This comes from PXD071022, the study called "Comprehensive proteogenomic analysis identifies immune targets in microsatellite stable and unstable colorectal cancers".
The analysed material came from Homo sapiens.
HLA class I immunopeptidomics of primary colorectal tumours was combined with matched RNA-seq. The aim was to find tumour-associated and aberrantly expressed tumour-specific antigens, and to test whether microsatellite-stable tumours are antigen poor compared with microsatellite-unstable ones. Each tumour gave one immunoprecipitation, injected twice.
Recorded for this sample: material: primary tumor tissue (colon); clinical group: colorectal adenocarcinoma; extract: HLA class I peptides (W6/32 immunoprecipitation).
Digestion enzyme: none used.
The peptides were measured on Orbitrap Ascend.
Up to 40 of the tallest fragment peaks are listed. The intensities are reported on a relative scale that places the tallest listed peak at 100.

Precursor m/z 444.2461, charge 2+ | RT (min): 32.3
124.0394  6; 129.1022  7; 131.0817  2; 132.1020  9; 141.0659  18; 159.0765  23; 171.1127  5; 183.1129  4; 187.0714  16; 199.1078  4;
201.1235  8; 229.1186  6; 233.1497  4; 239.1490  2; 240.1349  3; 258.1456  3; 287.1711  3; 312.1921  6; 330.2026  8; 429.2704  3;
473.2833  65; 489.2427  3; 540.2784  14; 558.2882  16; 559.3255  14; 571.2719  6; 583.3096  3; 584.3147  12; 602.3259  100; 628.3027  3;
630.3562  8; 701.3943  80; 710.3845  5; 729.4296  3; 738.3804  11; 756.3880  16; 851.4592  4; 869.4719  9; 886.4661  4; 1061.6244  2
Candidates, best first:
1) KSAPSSPTL	0.99
Modifications: none | Molecular formula: C38H66N10O14 | Calculated monoisotopic mass: 886.4760 Da | Explained intensity: 18% | Cleavages seen: 4 of 8 | Protein match: Nuclear distribution protein nudE-like 1 (NDEL1, Q9GZM8) | Location: 193-201 | Taxon: Homo sapiens | Residues the ladder does not order: K1-A3, P4-S6
Interpreted peaks: 756.3880 -> b8, 558.2882 -> b6, 540.2784 -> b6-H2O, 738.3804 -> b8-H2O, 132.1020 -> y1, 330.2026 -> y3, 312.1921 -> y3-H2O, 233.1497 -> y2, 199.1078 -> b2-NH3, 583.3096 -> y6-H2O, 287.1711 -> b3
Looks chimeric with: GEVEGRAGL/2 at m/z 444.23, with 187.0714 -> b2, 473.2833 -> y5, 602.3259 -> y6, 628.3027 -> b6, 701.3943 -> y7